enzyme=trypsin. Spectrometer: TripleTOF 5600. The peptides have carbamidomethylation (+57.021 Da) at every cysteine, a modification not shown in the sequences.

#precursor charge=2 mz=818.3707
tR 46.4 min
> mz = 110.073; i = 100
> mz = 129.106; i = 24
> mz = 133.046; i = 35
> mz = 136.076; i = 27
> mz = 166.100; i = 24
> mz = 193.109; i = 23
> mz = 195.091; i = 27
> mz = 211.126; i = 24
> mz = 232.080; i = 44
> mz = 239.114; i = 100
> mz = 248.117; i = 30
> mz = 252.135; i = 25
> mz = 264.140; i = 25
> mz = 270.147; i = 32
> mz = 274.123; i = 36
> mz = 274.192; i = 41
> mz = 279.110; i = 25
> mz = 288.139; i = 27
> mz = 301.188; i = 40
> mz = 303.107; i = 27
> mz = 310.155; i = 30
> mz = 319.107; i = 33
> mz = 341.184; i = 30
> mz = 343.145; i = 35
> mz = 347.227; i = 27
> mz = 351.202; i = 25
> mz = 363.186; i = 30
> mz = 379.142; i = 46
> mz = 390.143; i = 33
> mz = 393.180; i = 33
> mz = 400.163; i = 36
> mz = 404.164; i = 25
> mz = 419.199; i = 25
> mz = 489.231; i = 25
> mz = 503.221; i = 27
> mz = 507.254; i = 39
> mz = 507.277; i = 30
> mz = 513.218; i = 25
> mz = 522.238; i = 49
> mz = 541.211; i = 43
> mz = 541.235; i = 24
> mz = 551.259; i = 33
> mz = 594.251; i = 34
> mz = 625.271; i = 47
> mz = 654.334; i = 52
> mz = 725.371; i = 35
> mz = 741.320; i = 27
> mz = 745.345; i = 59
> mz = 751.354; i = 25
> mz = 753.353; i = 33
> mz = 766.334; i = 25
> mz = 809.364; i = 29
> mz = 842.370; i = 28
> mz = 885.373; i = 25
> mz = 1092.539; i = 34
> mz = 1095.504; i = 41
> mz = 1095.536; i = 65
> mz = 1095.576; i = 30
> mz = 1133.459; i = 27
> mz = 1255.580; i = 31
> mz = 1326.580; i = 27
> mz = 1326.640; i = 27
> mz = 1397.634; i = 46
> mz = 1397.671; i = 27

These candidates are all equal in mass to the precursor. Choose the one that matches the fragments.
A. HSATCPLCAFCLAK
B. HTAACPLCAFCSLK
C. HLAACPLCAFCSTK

The answer is B. b and y ions with a match: 0 for A, 12 for B and 0 for C.

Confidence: 99%
Ion assignments: y3 +SLK = 347.227 | y4 +C = 507.254 | y5 +F = 654.334 | y6 +A = 725.371 | y9 +PLC = 1095.536 | y10 +C = 1255.580 | y11 +A = 1326.580 | y12 +A = 1397.634 | b2 +HT = 239.114 | b3 +A = 310.155 | b5 +AC = 541.211 | b7 +PL = 751.354 | y13-NH3++ = 741.320 | precursor-H2O++ = 809.364 | internal CAF = 379.142 | internal AACP = 400.163 | Imm-H = 110.073